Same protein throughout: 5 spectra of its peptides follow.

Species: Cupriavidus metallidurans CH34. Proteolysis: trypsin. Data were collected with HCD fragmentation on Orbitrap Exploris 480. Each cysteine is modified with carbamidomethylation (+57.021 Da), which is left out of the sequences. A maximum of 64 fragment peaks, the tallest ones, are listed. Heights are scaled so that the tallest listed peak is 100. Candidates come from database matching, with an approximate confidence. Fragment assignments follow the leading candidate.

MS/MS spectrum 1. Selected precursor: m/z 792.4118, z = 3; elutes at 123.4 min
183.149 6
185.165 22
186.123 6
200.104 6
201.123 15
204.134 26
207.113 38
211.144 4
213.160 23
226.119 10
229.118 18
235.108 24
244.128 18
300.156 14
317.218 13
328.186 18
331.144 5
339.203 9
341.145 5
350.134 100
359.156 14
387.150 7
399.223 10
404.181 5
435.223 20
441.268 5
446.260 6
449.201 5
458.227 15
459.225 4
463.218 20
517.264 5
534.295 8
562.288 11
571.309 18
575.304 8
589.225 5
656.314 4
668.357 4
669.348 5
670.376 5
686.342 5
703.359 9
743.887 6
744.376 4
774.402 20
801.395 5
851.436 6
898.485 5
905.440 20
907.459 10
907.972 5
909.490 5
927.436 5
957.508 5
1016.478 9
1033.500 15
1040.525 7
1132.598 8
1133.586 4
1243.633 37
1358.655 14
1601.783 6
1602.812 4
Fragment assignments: 204.134 y2 +GK, 317.218 y3 +I, 446.260 y4 +E, 575.304 y5 +E, 703.359 y6 +Q, 774.402 y7 +A, 905.440 y8 +M, 1033.500 y9 +Q, 1243.633 y11 +PL, 1358.655 y12 +D, 743.887 y13 2+ +K, 1601.783 y14 +D, 801.395 y14 2+, 235.108 b2 +YA, 350.134 b3 +D, 463.218 b4 +L, 562.288 b5 +V, 1132.598 b10, 186.123 y2-H2O, 686.342 y6-NH3, 1016.478 y9-NH3, 207.113 a2, 435.223 a4, 534.295 a5, 183.149 PL-CO internal, 185.165 LV-CO internal, 200.104 AQ internal, 201.123 DL-CO internal, 211.144 PL internal, 213.160 LV internal, 229.118 DL internal, 244.128 DK internal, 300.156 ADL internal, 328.186 DLV internal, 331.144 QMA internal, 339.203 PLQ internal, 359.156 DKD internal, 387.150 QEE internal, 399.223 ADLV internal, 441.268 DLVI internal, 458.227 VDKD internal
Top hit: YADLVIVDKDPLQMAQEEIGK 0.99

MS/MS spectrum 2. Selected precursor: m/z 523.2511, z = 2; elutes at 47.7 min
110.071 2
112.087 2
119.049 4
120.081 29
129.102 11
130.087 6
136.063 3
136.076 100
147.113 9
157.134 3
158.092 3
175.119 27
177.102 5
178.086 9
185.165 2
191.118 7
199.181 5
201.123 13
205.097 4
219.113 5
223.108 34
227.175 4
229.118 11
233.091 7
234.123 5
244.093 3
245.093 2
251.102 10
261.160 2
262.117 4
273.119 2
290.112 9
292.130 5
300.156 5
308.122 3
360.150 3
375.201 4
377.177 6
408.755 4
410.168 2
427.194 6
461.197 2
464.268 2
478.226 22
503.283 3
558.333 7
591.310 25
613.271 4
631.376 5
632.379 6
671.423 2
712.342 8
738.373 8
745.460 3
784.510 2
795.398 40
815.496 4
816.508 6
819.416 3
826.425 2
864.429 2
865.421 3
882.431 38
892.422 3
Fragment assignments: 175.119 y1 +R, 377.177 y3 +SD, 478.226 y4 +T, 591.310 y5 +L, 738.373 y6 +F, 795.398 y7 +G, 882.431 y8 +S, 251.102 b2 +YS, 308.122 b3 +G, 158.092 y1-NH3, 273.119 y2-NH3, 360.150 y3-NH3, 461.197 y4-NH3, 864.429 y8-H2O, 233.091 b2-H2O, 290.112 b3-H2O, 223.108 a2, 177.102 GF-CO internal, 205.097 GF internal, 261.160 FL internal, 292.130 SGF internal, 112.087 imm. R-NH3, 120.081 imm. F, 136.076 imm. Y
Top hit: YSGFLTSDR 0.99

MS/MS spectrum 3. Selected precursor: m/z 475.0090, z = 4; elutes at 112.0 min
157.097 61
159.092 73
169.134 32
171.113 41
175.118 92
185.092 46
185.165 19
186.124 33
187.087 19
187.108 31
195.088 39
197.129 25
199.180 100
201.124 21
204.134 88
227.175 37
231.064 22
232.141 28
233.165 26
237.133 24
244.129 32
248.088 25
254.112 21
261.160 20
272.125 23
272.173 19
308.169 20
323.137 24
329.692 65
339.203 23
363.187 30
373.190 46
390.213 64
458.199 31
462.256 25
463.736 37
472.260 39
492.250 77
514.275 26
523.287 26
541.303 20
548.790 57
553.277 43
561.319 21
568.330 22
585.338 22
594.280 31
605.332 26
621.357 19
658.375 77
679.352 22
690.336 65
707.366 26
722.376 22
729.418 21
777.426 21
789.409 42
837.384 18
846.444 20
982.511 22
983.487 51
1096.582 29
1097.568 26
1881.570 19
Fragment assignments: 204.134 y2 +GK, 390.213 y3 +W, 553.277 y4 +Y, 690.336 y5 +H, 789.409 y6 +V, 463.736 y7 2+ +H, 983.487 y8 +G, 492.250 y8 2+, 1096.582 y9 +I, 548.790 y9 2+, 605.332 y10 2+ +L, 722.376 y12 2+ +SF, 514.275 y13 3+ +P, 171.113 b2 +LG, 541.303 b6, 186.124 y2-H2O, 187.108 y2-NH3, 373.190 y3-NH3, 339.203 b4-H2O, 523.287 b6-H2O, 244.129 GVS internal, 254.112 SPS-H2O internal, 272.125 SPS internal, 159.092 imm. W
Top hit: LGVSPSFLIGHVHYWGK 0.99

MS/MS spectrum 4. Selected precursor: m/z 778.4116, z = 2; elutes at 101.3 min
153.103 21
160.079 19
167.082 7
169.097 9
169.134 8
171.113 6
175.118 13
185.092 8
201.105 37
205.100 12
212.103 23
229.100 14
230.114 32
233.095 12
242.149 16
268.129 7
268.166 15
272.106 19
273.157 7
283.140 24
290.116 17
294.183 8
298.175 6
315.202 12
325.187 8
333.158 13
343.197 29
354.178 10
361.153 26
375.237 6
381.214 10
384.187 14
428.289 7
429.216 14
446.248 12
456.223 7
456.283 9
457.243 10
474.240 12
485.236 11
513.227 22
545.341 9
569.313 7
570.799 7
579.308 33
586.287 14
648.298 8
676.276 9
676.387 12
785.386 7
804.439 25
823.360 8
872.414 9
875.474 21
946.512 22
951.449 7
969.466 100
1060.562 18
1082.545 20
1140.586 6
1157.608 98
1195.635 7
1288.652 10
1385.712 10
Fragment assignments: 175.118 y1 +R, 375.237 y3 +SI, 545.341 y5 +VA, 676.387 y6 +M, 804.439 y7 +Q, 875.474 y8 +A, 946.512 y9 +A, 1060.562 y10 +N, 1157.608 y11 +P, 579.308 y11 2+, 1288.652 y12 +M, 1385.712 y13 +P, 171.113 b2 +VA, 268.166 b3 +P, 1140.586 y11-NH3, 570.799 y11-NH3 2+, 153.103 b2-H2O, 283.140 PNA internal, 354.178 PNAA internal
Top hit: VAPMPNAAQMVASIR 0.99
Probable second peptide in the scan: MTGALLPSAQEYFK (2+), giving 233.095 b2, 290.116 b3, 294.183 y2, 361.153 b4, 457.243 y3, 474.240 b5, 586.287 y4, 785.386 y6, 872.414 y7, 969.466 y8, 1082.545 y9, 1195.635 y10

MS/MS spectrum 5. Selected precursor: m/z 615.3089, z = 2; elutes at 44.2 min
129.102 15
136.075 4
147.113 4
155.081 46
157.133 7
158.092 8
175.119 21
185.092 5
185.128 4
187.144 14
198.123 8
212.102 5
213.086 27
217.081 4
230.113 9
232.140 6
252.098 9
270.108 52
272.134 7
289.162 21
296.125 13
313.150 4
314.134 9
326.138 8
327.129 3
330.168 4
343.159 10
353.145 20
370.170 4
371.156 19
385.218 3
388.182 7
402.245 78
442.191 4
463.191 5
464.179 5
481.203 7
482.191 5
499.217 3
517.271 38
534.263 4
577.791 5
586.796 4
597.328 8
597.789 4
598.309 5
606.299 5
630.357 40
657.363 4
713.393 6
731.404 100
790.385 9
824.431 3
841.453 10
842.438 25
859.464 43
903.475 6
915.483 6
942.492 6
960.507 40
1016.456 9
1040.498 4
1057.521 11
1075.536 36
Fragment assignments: 175.119 y1 +R, 232.140 y2 +G, 289.162 y3 +G, 402.245 y4 +L, 517.271 y5 +D, 630.357 y6 +I, 731.404 y7 +T, 859.464 y8 +Q, 960.507 y9 +T, 1075.536 y10 +D, 586.796 y11 2+ +P, 155.081 b2 +GP, 270.108 b3 +D, 371.156 b4 +T, 499.217 b5 +Q, 158.092 y1-NH3, 272.134 y3-NH3, 385.218 y4-NH3, 713.393 y7-H2O, 841.453 y8-H2O, 842.438 y8-NH3, 942.492 y9-H2O, 1057.521 y10-H2O, 577.791 y11-H2O 2+, 252.098 b3-H2O, 353.145 b4-H2O, 481.203 b5-H2O, 482.191 b5-NH3, 343.159 a4, 606.299 precursor-H2O 2+, 185.092 PD-CO internal, 212.102 TQ-H2O internal, 213.086 PD internal, 217.081 DT internal, 230.113 TQ internal, 296.125 PDT-H2O internal, 314.134 PDT internal, 330.168 TID internal, 442.191 PDTQ internal
Top hit: GPDTQTIDLGGR 0.99

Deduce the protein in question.
Metal-dependent amidohydrolase (TAT secreted) (Rmet_0005, Q1LSI5).

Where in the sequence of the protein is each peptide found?
GPDTQTIDLGGR (99-110), VAPMPNAAQMVASIR (249-263), YSGFLTSDR (305-313), LGVSPSFLIGHVHYWGK (435-451), YADLVIVDKDPLQMAQEEIGK (548-568).

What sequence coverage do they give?
The protein has 584 residues and they cover 74 of them (13%).